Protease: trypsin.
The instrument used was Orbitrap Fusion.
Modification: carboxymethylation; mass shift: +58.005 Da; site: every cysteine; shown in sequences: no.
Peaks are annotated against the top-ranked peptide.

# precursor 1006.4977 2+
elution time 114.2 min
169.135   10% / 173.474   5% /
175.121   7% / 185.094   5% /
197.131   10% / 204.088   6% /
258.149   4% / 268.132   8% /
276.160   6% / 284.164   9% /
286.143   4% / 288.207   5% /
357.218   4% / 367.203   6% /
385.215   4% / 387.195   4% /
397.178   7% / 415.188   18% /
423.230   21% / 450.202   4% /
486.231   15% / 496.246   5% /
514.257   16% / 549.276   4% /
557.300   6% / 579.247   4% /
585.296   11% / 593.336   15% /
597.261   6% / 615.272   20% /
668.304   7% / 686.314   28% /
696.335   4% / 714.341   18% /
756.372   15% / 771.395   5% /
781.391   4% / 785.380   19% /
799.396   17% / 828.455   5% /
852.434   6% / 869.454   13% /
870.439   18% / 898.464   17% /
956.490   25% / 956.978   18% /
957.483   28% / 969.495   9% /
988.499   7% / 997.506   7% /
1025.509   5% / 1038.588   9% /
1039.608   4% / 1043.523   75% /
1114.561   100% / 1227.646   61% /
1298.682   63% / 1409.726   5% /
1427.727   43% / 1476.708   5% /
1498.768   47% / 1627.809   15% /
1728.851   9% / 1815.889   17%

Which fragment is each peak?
[(1114.561, "y10+"), (1043.523, "y9+"), (1298.682, "y12+"), (1227.646, "y11+"), (1498.768, "y14+"), (1427.727, "y13+"), (957.483, "y18++ isotope"), (956.490, "y8+"), (423.230, "y3+"), (615.272, "internal-PSTEAE"), (785.380, "b8+"), (415.188, "internal-PSTE"), (714.341, "b7+"), (956.978, "y18++"), (1815.889, "y17+"), (898.464, "b9+"), (514.257, "b5+"), (1627.809, "y15+"), (593.336, "y5+"), (756.372, "y6+"), (869.454, "y7+"), (585.296, "b6+"), (169.135, "a2+"), (197.131, "b2+"), (969.495, "b10+"), (1728.851, "y16+"), (284.164, "b3+"), (268.132, "internal-PST-H2O"), (997.506, "parent-H2O++"), (367.203, "b4-H2O+"), (557.300, "a6+"), (852.434, "y7-NH3+"), (276.160, "y2+"), (496.246, "b5-H2O+"), (185.094, "internal-PS"), (1025.509, "y9-H2O+"), (1409.726, "y13-H2O+"), (1476.708, "b15+"), (385.215, "b4+"), (258.149, "y2-H2O+"), (286.143, "internal-PST"), (696.335, "b7-H2O+"), (549.276, "y10-NH3++"), (357.218, "a4+")]

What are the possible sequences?
1. VPSTEAEALASSLM(diox)GLFEK	0.90

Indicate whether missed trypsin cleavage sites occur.
Missed cleavages: none.